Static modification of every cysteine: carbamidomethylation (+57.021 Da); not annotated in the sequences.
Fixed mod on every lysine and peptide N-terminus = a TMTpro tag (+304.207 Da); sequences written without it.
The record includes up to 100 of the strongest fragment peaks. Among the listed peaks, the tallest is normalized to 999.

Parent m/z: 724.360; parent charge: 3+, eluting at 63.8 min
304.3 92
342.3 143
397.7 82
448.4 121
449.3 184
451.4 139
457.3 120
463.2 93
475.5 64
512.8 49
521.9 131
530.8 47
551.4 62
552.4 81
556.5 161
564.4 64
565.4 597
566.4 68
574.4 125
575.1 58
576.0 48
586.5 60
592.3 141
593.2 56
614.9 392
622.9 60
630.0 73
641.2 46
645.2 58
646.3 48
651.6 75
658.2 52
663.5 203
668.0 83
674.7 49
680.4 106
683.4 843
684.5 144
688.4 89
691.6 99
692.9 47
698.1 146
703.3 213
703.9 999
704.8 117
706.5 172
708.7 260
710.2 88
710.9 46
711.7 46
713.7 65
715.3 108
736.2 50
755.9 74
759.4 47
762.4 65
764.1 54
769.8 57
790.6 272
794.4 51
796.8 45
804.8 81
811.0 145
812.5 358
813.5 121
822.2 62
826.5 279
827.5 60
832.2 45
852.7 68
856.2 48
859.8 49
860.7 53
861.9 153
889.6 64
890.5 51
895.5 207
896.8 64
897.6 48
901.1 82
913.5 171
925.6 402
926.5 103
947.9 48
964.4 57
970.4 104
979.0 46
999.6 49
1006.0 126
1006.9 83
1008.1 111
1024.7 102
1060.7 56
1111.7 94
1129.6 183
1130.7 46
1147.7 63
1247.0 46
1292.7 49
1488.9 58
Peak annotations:
449.3  y4
586.5  y5 +H
683.4  y6 +P
812.5  y7 +E
925.6  y8 +L
463.2  y8++
1024.7  y9 +V
512.8  y9++
1111.7  y10 +S
556.5  y10++
630.0  y11++ +F
804.8  y14++ +VYS
564.4  b3 +SGD
663.5  b4 +V
826.5  b5 +Y
913.5  b6 +S
457.3  b6++
1060.7  b7 +F
1147.7  b8 +S
574.4  b8++
680.4  b10++ +VL
1488.9  b11 +E
794.4  y7-H2O
895.5  b6-H2O
1129.6  b8-H2O
565.4  b8-H2O++
614.9  b9-H2O++
342.3  y6++ or y9+++
861.9  y15++ or b13++
684.5  y6 13C
813.5  y7 13C
827.5  b5 13C
926.5  y8 13C
1130.7  b8-H2O 13C
Ranking:
1. SGDVYSFSVLEPHGCGR 99%
Modified residues: only the fixed ones
Chemical formula: C88[13C]7H144N24[15N]2O30S
Monoisotopic mass: 2170.0438 Da
Bonds covered: 11 of 16
Protein: tRNA (guanine-N(7)-)-methyltransferase non-catalytic subunit WDR4 (WDR4, P57081)
Position in protein: 123-139
Order not fixed by the main ion series: S1-D3, G14-R17

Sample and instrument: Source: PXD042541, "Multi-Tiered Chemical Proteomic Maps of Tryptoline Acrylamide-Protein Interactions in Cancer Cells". The sample material stems from Homo sapiens. The study maps protein targets of stereochemically defined, alkyne-tagged tryptoline acrylamide electrophiles (stereoprobes) in human cancer cells. It combines protein-directed and cysteine-directed activity-based protein profiling of compound-treated cells. Each run appears to combine several compound treatments in one multiplexed sample. Human cancer cells treated with alkynylated stereoprobes; labelled proteins enriched and analysed by multiplexed chemoproteomic LC-MS/MS on Orbitrap Fusion/Eclipse. Experimental condition: strain: Ramos; material: cells. The proteins had been digested by trypsin. Spectra were acquired by CID fragmentation. Fragments were measured at unit resolution, so match them within 0.5 m/z.